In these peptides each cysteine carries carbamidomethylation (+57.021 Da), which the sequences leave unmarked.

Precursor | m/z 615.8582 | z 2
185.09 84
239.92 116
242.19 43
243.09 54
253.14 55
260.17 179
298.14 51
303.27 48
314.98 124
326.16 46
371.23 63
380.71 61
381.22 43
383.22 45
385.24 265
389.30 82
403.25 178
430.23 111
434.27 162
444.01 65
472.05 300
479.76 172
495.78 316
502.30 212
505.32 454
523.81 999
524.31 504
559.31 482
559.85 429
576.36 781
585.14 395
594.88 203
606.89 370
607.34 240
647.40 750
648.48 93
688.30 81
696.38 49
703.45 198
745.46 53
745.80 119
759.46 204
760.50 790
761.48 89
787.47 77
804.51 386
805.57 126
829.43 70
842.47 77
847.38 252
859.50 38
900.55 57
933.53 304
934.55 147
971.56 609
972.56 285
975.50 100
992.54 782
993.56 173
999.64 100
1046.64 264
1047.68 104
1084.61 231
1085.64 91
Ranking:
1. IALETWKEIK | very strong
PTMs: none | Error: -0.1 ppm | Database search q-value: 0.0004 | Source protein: Ribulose bisphosphate carboxylase large chain (cbbL, A0A1E7YS71) | Position in protein: 449-458 | Taxon: Acidithiobacillus caldus | Residues whose order the peaks leave open: W6-K7
Peak annotations: 260.17 y2, 389.30 y3, 703.45 y5, 804.51 y6, 933.53 y7, 1046.64 y8, 523.81 y8²⁺, 559.31 y9²⁺, 185.09 b2, 298.14 b3, 842.47 b7, 971.56 b8, 1084.61 b9, 242.19 y2-H2O, 371.23 y3-H2O, 787.47 y6-NH3, 696.38 b6-H2O, 606.89 prec-H2O²⁺, 805.57 y6+i, 934.55 y7+i, 972.56 b8+i, 1047.68 y8+i, 1085.64 b9+i

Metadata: Species of origin: Acidithiobacillus caldus. Conditions of this sample: material: planktonic cells. Protein cleavage by trypsin. These spectra were measured on LTQ Orbitrap Elite. Fragment masses are of low resolution, good to about 0.5 m/z.